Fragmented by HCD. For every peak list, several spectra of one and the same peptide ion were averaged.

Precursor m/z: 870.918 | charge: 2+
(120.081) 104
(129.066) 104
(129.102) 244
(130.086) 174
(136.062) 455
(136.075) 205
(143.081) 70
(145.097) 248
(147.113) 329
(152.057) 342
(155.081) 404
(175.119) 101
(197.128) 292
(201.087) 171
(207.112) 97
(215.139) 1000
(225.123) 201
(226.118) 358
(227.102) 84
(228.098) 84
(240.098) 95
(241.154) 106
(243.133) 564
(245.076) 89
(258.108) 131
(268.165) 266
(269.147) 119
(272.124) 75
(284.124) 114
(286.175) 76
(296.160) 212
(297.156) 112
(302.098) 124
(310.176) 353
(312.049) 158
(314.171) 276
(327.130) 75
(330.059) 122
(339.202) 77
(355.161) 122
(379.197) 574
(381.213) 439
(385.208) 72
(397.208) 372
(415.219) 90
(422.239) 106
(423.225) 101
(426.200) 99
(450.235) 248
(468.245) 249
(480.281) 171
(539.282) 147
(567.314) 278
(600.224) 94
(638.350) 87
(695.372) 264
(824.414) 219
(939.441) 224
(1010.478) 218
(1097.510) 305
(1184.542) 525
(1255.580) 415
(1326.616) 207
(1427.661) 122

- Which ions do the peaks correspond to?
  147.113: y_1 +K, 310.176: y_2 +Y, 381.213: y_3 +A, 480.281: y_4 +V, 567.314: y_5 +S, 638.350: y_6 +A, 695.372: y_7 +G, 824.414: y_8 +E, 939.441: y_9 +D, 1010.478: y_10 +A, 1097.510: y_11 +S, 1184.542: y_12 +S, 1255.580: y_13 +A, 1326.616: y_14 +A, 1427.661: y_15 +T, 243.133: b_2 +EL, 314.171: b_3 +A, 415.219: b_4 +T, 129.102: y_1-18, 130.086: y_1-17, 225.123: b_2-18, 296.160: b_3-18, 397.208: b_4-18, 468.245: b_5-18, 539.282: b_6-18, 215.139: a_2, 286.175: a_3, 129.066: internal GA, 143.081: internal AA, 240.098: internal EGA-18, 245.076: internal DE, 258.108: internal EGA, 302.098: internal DEG, 136.075: imm. Y

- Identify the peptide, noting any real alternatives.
  ELATAASSADEGASVAYK [99%]

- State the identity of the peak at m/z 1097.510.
  m/z 1097.510 is y_11: the last 11 residues (SADEGASVAYK), charge 1+.

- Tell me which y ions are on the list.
  y1, y2, y3, y4, y5, y6, y7, y8, y9, y10, y11, y12, y13, y14 and y15.